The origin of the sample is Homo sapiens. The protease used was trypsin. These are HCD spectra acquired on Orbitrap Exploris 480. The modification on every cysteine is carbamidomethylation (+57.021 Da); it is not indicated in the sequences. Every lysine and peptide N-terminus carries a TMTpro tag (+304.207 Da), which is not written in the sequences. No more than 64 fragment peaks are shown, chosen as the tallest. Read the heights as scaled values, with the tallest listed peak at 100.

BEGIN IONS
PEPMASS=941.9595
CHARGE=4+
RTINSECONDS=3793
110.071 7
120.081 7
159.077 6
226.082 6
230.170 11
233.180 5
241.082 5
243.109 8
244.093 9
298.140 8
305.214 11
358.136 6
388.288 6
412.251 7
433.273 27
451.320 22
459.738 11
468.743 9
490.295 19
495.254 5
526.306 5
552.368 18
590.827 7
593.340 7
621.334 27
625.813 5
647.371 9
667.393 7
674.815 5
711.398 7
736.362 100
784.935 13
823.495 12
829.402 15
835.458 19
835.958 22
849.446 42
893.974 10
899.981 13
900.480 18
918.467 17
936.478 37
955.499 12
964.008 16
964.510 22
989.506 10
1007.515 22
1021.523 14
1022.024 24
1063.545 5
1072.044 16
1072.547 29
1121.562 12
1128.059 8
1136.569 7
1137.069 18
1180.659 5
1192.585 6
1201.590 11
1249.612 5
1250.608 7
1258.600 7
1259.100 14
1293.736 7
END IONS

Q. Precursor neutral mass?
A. 3763.809 Da, which is the difference m/z − 1.00728 multiplied by 4.

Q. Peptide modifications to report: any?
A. None to report.

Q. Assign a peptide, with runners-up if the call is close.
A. QGMDLSANQDEETDQETFQLEIDRDTK - 99%

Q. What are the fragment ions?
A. 120.081 Imm-F, 159.077 int(SA), 243.109 int(NQ), 244.093 int(QD), 305.214 tag ion, 358.136 int(NQD), 412.251 y4(2+), 433.273 b1, 451.320 y1, 490.295 b2, 526.306 y6(2+), 552.368 y2, 590.827 y7(2+), 593.340 a3, 621.334 b3, 647.371 y8(2+), 667.393 y3, 711.398 y9(2+), 736.362 b4, 784.935 y10(2+), 823.495 y4, 835.458 y11(2+), 835.958 y11(2+) M+1, 849.446 b5, 899.981 y12(2+), 900.480 y12(2+) M+1, 918.467 b6-18, 936.478 b6, 955.499 y13-17(2+), 964.008 y13(2+), 964.510 y13(2+) M+1, 989.506 b7-18, 1007.515 b7, 1021.523 y14(2+), 1022.024 y14(2+) M+1, 1072.044 y15(2+), 1072.547 y15(2+) M+1, 1121.562 b8, 1128.059 y16-17(2+), 1136.569 y16(2+), 1137.069 y16(2+) M+1, 1180.659 y7, 1192.585 y17-17(2+), 1249.612 b9, 1250.608 b9 M+1, 1258.600 y18(2+), 1259.100 y18(2+) M+1, 1293.736 y8

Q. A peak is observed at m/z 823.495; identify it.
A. m/z 823.495 is due to y4, that is, the last 4 residues (RDTK), charge 1+.

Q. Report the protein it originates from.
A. Fascin (FSCN1, Q16658), residues 277 to 303.

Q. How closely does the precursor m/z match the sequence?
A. The error is +2.9 ppm, given a calculated m/z of 941.9568.

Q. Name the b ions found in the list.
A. b1, b2, b3, b4, b5, b6, b7, b8 and b9.